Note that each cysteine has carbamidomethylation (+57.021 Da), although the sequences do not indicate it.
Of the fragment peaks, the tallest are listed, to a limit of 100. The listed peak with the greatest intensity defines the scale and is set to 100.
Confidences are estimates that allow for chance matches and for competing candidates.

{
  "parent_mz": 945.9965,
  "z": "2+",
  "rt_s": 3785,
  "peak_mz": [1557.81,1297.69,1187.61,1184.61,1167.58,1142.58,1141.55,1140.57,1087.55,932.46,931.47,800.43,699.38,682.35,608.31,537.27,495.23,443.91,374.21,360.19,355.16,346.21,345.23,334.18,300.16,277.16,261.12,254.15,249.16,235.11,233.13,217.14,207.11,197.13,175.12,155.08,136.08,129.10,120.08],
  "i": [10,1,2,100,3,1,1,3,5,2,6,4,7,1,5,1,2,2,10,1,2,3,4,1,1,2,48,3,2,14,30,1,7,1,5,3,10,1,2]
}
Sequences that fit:
1. YAVPYIPGVMTPQEAVR (near certain)
Molecular formula: C87H135N21O24S
Theoretical neutral mass: 1889.9710 Da
Intensity explained: 92%
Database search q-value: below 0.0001
Residues the ladder does not order: Y1-A2, P4-Y5, G8-V9, P12-E14, A15-V16
Annotation: y11 at 1184.61, int PY at 261.12, int PY-CO at 233.13, b2 at 235.11, int PYI at 374.21, Imm-Y at 136.08, y14 at 1557.81, y6 at 699.38, a2 at 207.11, y8 at 931.47, y1 at 175.12, y10 at 1087.55, y7 at 800.43, y3 at 345.23, int PGV at 254.15, int PG at 155.08, y11-NH3 at 1167.58, int YI at 277.16, int YI-CO at 249.16, int PQE at 355.16, y12 at 1297.69, int VP at 197.13, int VPY at 360.19, int EAV at 300.16, y6-NH3 at 682.35, b3 at 334.18

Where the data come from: The sample: material: cell pellet. The digesting enzyme was trypsin. The experiment used Q Exactive as its mass spectrometer.